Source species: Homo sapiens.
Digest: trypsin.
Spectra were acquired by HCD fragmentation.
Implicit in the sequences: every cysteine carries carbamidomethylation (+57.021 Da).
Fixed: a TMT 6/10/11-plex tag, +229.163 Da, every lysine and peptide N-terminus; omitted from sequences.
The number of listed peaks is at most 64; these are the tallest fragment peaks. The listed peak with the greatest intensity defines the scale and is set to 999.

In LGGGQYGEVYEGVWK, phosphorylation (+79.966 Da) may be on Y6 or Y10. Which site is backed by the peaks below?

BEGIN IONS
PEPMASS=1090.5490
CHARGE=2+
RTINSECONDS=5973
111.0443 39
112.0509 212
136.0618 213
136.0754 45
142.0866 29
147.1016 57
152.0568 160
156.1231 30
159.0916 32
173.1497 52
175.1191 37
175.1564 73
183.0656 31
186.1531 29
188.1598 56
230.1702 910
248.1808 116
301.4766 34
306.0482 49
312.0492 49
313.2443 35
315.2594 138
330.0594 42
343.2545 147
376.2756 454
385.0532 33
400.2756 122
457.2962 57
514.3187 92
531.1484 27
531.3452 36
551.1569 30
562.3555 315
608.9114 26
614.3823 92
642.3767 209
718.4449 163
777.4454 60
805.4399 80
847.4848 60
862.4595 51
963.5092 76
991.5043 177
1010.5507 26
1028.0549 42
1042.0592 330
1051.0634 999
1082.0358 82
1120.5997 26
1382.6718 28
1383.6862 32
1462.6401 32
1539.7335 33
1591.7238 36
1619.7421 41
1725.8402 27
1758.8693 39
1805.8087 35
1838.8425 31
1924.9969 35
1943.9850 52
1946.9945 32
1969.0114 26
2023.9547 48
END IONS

b6 at 805.4399, b7 at 862.4595 and b8 at 991.5043 can be matched with the modification on Y10, but not with it on Y6. The answer is Y10, corresponding to LGGGQYGEVY(+79.97)EGVWK.

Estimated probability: 99%
Labelled peaks: y1 (376.2756), y2 (562.3555), y4 (718.4449), y5 (847.4848), b1 (343.2545), b2 (400.2756), b3 (457.2962), b4 (514.3187), b5 (642.3767), b6 (805.4399), b7 (862.4595), b8 (991.5043), b11 (1462.6401), a1 (315.2594), a5 (614.3823), a6 (777.4454), a8 (963.5092), prec-NH3++ (1082.0358), Y immonium (136.0754), W immonium (159.0916), whole tag (230.1702)